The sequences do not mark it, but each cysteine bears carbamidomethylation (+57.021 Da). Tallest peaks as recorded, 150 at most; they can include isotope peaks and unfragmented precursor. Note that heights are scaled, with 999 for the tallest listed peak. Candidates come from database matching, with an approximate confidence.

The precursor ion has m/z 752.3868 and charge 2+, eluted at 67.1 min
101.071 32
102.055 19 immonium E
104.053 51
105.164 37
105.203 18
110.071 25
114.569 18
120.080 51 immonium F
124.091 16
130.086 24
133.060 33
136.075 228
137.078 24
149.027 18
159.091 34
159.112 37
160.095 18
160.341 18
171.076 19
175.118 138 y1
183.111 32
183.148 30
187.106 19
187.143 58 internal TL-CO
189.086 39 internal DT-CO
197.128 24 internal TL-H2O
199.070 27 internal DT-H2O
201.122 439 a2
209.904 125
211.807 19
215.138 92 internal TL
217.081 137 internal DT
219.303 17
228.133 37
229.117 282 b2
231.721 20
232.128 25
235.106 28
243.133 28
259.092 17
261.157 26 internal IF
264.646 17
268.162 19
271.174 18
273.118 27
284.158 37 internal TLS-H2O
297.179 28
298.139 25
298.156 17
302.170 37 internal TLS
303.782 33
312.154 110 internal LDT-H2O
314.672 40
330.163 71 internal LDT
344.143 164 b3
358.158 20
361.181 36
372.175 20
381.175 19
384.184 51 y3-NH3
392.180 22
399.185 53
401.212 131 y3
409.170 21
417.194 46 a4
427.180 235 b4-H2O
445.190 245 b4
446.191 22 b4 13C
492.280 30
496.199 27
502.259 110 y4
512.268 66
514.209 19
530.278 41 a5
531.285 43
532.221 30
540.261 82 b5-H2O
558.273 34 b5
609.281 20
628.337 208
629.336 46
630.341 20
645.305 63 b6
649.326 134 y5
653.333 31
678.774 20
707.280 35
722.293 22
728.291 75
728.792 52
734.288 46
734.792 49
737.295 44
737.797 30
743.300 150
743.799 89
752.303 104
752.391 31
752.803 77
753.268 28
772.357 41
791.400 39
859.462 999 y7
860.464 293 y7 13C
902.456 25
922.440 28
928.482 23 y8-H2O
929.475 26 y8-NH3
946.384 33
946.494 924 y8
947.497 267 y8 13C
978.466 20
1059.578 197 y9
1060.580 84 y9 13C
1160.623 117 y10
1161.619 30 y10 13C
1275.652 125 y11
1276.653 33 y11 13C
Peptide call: DLDTLSPIFTPER (very high, 99%)
PTMs: none
Molecular formula: C67H106N16O23
Monoisotopic mass: 1502.7617 Da
Precursor error: -1.7 ppm
Backbone bonds with an ion: 9 of 12
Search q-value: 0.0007
Source protein: TOM1-like protein 2 isoform X1 (LOC116306054, A0A6P8IXP1)
Residues: 155-167

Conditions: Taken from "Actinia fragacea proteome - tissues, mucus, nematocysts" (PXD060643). The specimen is from Actinia fragacea. Recorded for this sample: extract: SDT buffer protein extract, trypsin digest. Protease for the digest: trypsin. Spectra were acquired by HCD fragmentation; the instrument was Q Exactive HF.